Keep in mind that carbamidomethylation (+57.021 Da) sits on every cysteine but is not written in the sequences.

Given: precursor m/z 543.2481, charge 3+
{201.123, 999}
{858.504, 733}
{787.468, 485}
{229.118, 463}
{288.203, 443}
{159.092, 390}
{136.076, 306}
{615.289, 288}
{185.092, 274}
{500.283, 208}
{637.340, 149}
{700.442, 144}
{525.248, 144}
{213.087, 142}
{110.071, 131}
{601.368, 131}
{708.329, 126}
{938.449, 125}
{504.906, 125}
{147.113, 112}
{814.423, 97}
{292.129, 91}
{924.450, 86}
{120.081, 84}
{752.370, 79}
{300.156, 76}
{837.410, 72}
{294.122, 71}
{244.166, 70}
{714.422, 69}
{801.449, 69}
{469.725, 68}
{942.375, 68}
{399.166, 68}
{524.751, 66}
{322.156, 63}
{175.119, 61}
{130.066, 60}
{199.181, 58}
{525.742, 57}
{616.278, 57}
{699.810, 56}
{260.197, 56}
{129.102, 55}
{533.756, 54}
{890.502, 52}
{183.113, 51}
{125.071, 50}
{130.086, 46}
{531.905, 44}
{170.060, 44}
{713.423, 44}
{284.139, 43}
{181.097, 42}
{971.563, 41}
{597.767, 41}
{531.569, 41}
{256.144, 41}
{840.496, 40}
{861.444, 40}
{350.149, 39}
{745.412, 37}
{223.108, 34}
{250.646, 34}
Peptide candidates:
  DPWYQWDHPDLR | near certain
Modifications: none
Theoretical neutral mass: 1626.7215 Da
Matched intensity: 40%
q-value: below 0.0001
Neutral mass: 1626.722 Da
Residues whose order the peaks leave open: P9-D10
Ions assigned: 110.071 (imm. H); 136.076 (imm. Y); 159.092 (imm. W); 175.119 (y1); 185.092 (a2); 213.087 (b2); 250.646 (y4++); 288.203 (y2); 399.166 (b3); 469.725 (y7++); 500.283 (y4); 504.906 (y11+++); 524.751 (y8-H2O++); 525.248 (y8-NH3++); 533.756 (y8++); 615.289 (y9++); 637.340 (y5); 699.810 (y10-NH3++); 708.329 (y10++); 752.370 (y6); 938.449 (y7)
Another precursor seems to contribute: DLASVNNLLK, 2+, precursor 543.81. Ions: 147.113 (y1); 229.118 (b2); 260.197 (y2); 300.156 (b3); 601.368 (y5); 787.468 (y7); 858.504 (y8)

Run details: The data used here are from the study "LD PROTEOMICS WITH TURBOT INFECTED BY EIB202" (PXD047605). Species sampled: Scophthalmus maximus. Experimental condition: material: liver lipid droplets; time: 48 hours post-injection; treatment: PBS injection (control). Digestion of the proteins employed trypsin. Mass spectrometer Q Exactive HF, fragmentation HCD.